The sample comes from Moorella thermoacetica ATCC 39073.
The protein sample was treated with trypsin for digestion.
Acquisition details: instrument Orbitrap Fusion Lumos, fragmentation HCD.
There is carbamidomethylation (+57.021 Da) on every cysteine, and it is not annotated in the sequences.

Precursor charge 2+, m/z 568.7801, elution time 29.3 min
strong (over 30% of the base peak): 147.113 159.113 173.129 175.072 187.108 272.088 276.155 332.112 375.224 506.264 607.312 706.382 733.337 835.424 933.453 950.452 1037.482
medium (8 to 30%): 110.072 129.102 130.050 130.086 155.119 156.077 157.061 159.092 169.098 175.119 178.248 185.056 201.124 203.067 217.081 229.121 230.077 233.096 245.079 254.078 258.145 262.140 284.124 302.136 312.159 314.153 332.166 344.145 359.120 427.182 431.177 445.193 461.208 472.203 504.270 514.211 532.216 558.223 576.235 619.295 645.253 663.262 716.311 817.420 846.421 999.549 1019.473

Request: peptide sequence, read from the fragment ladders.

Precursor at m/z 568.7801 and 2+, hence neutral mass 1135.546 Da.

The y ions, taken from the C-terminus, build up from water plus a proton (19.018):
y1 147.113: +128.095 = K
y2 276.155: +129.042 = E
y3 375.224: +99.069 = V
y4 506.264: +131.040 = M
y5 607.312: +101.048 = T
y6 706.382: +99.070 = V
y7 835.424: +129.042 = E
y8 950.452: +115.028 = D
y9 1037.482: +87.030 = S
How far from the last y ion to MH+? 99.07 = V

The b series goes from the N-terminus, and its starting value is a proton (1.007):
b2 187.108: +186.101 = possibly S + V (order not shown)
b3 302.136: +115.028 = D
b4 431.177: +129.041 = E

Matched peptide: VSDEVTMVEK. Calculated mass: 1135.543 Da.

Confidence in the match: very strong
Labelled peaks:
y1 147.113
y2 276.155
y3 375.224
y4 506.264
y5 607.312
y6 706.382
y7 835.424
y8 950.452
y9 1037.482
b2 187.108
b3 302.136
b4 431.177
y1-H2O 129.102
y1-NH3 130.086
y2-H2O 258.145
y7-H2O 817.420
y9-H2O 1019.473
b2-H2O 169.098
b3-H2O 284.124
a2 159.113
int VT-CO 173.129
int VT 201.124
int DE-CO 217.081
int TM 233.096
int DE 245.079
int VTM-H2O 314.153
int SDE 332.112
int VTM 332.166
int DEV 344.145
int DEVT 445.193
int EVTM 461.208
Probable second peptide in the scan: DSSINDEIDK, charge 2, m/z 568.26; its peaks: b2 203.067, y2 262.140, y4 504.270, y5 619.295, y6 733.337, y7 846.421, y8 933.453